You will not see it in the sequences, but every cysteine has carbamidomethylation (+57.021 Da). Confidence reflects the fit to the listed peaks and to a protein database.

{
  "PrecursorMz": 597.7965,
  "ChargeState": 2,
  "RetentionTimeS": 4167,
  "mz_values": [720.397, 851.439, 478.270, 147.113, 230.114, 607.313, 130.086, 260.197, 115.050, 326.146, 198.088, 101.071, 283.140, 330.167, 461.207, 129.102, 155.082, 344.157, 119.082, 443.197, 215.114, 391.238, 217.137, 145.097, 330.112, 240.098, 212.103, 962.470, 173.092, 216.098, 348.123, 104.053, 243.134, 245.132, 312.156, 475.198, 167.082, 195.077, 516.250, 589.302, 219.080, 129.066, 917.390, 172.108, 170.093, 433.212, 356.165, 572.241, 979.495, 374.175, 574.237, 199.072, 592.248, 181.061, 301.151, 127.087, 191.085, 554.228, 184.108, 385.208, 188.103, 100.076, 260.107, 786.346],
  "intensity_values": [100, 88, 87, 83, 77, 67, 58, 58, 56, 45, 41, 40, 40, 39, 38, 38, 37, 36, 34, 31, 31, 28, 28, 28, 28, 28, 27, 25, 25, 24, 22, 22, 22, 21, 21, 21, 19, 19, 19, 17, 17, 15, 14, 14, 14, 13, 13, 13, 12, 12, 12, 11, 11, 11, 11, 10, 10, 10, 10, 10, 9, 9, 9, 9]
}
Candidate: [+43.0058]-ATQMLESMIK, almost certain, 99%
Modified residues: carbamylation on the N-terminus
Elemental formula: C49H87N13O17S2
Calculated monoisotopic mass: 1193.5784 Da
Mass error: +0.0 ppm
Explained intensity: 74%
Organism: Homo sapiens
Stretches of unproven order: none
Ions assigned:
mz,ion
147.113,y1
260.197,y2
391.238,y3
478.270,y4
607.313,y5
720.397,y6
851.439,y7
979.495,y8
115.050,b1
216.098,b2
344.157,b3
475.198,b4
129.102,y1-H2O
130.086,y1-NH3
589.302,y5-H2O
962.470,y8-NH3
198.088,b2-H2O
326.146,b3-H2O
786.346,b7-H2O
917.390,b8-H2O
188.103,a2
191.085,internal-SM-CO
212.103,internal-TQ-H2O
217.137,internal-ML-CO
219.080,internal-SM
230.114,internal-TQ
243.134,internal-LE
245.132,internal-ML
260.107,internal-QM
312.156,internal-LES-H2O
330.112,internal-ESM-H2O
330.167,internal-LES
348.123,internal-ESM
356.165,internal-MLE-H2O
374.175,internal-MLE
461.207,internal-MLES
101.071,immonium Q
104.053,immonium M

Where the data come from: organism=Homo sapiens. Sample details: clinical group: histologically normal; time: adult; material: CD4+ T cells; extract: basic reversed-phase peptide fractionation; method: basic reversed-phase fractionation, LTQ Orbitrap Velos; fraction: 17. Frag. method: HCD.